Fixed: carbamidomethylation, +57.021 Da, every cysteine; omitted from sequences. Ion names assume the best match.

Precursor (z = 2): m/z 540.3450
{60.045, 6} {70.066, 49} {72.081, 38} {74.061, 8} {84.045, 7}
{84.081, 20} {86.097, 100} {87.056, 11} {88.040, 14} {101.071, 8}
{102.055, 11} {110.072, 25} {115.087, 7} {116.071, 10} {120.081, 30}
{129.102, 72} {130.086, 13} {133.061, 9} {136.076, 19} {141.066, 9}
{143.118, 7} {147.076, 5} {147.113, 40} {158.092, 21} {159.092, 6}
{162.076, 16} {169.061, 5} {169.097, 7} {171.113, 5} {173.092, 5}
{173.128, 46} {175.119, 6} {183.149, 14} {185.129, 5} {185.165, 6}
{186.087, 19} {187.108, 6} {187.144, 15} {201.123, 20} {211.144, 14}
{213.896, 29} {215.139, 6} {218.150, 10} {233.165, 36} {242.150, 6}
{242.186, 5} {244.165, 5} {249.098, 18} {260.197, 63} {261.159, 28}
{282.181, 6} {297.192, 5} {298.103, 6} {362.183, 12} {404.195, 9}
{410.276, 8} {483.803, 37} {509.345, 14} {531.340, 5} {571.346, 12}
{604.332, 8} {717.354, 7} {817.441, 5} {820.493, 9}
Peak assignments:
mz,ion
147.113,y1
260.197,y2
571.346,y5
483.803,y9(2+)
211.144,b2
282.181,b3
410.276,b4
509.345,b5
820.493,b8
129.102,y1-H2O
130.086,y1-NH3
242.186,y2-H2O
183.149,a2
531.340,p-H2O(2+)
297.192,int PAK
70.066,Imm-P
72.081,Imm-V
84.081,Imm-K-NH3
86.097,Imm-L/I
88.040,Imm-D
What it could be:
  LPAKVPVDIK (almost certain, 99%)
Molecular formula: C51H90N12O13
Intensity explained: 50%
Backbone bonds with an ion: 7 of 9
Source protein: Fatty acid synthase subunit alpha, fungi type (CNAG_02100, J9VSX5)
Protein positions: 1300-1309
Taxon: Cryptococcus neoformans
Residues whose order the peaks leave open: P6-D8

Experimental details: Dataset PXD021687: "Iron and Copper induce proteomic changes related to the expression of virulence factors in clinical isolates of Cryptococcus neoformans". Sample from Cryptococcus neoformans VNI. Experimental condition: strain: clinical isolate 2807 (VNI); material: cytoplasmic protein extract of yeast cells; medium: minimal medium. Protease used: trypsin. The data come from Q Exactive HF.